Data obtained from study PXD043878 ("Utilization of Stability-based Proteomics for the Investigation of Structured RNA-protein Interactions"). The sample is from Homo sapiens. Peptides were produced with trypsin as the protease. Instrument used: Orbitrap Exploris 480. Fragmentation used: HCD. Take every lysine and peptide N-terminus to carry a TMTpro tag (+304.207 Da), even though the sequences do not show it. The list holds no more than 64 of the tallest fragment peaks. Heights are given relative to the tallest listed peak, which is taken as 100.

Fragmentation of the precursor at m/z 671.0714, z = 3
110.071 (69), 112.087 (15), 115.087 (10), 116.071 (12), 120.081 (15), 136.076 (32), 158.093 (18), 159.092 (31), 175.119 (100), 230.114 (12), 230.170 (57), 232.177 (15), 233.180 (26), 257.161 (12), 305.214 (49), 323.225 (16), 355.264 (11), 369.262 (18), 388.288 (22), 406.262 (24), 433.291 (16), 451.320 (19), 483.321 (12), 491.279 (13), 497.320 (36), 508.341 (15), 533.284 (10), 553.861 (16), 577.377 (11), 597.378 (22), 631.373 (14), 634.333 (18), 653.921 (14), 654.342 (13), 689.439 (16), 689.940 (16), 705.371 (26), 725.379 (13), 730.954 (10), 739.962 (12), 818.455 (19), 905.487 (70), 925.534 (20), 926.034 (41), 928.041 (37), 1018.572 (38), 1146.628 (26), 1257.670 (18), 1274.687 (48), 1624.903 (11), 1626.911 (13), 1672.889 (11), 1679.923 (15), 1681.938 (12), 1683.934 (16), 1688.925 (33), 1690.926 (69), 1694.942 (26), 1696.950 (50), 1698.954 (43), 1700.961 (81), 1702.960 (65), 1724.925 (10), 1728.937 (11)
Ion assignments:
  175.12 y1 +R
  533.28 y4 +QMV
  634.33 y5 +T
  705.37 y6 +A
  818.46 y7 +L
  905.49 y8 +S
  1018.57 y9 +I
  1146.63 y10 +Q
  1274.69 y11 +Q
  369.26 b1^2 +K
  433.29 b2^2 +Q
  497.32 b3^2 +Q
  553.86 b4^2 +I
  597.38 b5^2 +S
  653.92 b6^2 +L
  689.44 b7^2 +A
  739.96 b8^2 +T
  158.09 y1-NH3
  257.16 y2-NH3
  1257.67 y11-NH3
  730.95 b8-H2O^2
  112.09 imm(R-NH3)
  305.21 whole tag
  689.94 b7^2 M+1
Peptide candidates:
- KQQISLATQMVR (99%)
Modified residues: only the fixed ones
Elemental formula: C75[13C]14H157N21[15N]4O24S
Matched intensity: 39%
Bond coverage: 9 of 11
Species: Homo sapiens
Precursor neutral mass: 2010.192 Da
Residues the ladder does not order: Q9-V11